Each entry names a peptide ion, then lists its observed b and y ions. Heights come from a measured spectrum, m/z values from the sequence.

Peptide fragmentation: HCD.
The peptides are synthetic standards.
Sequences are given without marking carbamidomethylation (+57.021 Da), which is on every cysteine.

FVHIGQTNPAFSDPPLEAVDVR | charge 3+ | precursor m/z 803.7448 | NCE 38
1344.679[7.0] y12+
1197.611[15.7] y11+
1110.579[3.8] y10+
1065.548[8.6] b10+
995.552[85.9] y9+
898.499[44.2] y8+
897.458[42.2] b8+
801.446[13.7] y7+
783.415[9.0] b7+
688.362[14.0] y6+
682.367[11.1] b6+
559.320[15.4] y5+
554.309[5.1] b5+
498.280[26.9] y9++
497.287[15.8] b4+
488.283[3.3] y4+
449.753[7.8] y8++
449.233[6.2] b8++
389.214[5.3] y3+
384.203[43.3] b3+
280.164[3.3] y5++
274.187[100.0] y2+
247.144[2.3] b2+
195.111[3.0] y3++
175.119[29.0] y1+

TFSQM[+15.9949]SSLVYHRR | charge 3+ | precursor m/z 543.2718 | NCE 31
763.880[6.8] y12++
690.346[100.0] y11++
646.830[11.9] y10++
582.801[15.0] y9++
509.283[10.1] y8++
465.767[2.2] y7++
365.709[0.5] y5++
336.155[0.5] b3+
249.123[11.1] b2+
175.119[5.0] y1+

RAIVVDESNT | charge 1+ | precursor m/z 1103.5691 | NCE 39
870.468[6.5] b8+
783.436[10.5] b7+
654.393[100.0] b6+
539.366[16.2] b5+
440.298[8.1] b4+
341.230[12.6] b3+
228.146[10.8] b2+

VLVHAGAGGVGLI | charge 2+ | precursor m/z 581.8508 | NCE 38
1031.600[5.3] b12+
950.542[0.9] y11+
918.516[92.8] b11+
861.494[20.1] b10+
851.473[0.9] y10+
762.426[100.0] b9+
705.404[15.5] b8+
648.383[28.9] b7+
586.356[0.6] y7+
577.346[20.3] b6+
520.324[39.4] b5+
459.761[1.3] b11++
449.287[35.0] b4+
431.251[1.3] b10++
381.716[6.6] b9++
353.206[1.9] b8++
312.228[1.7] b3+
302.207[2.5] y3+
245.186[19.9] y2+
213.160[12.5] b2+
132.102[46.4] y1+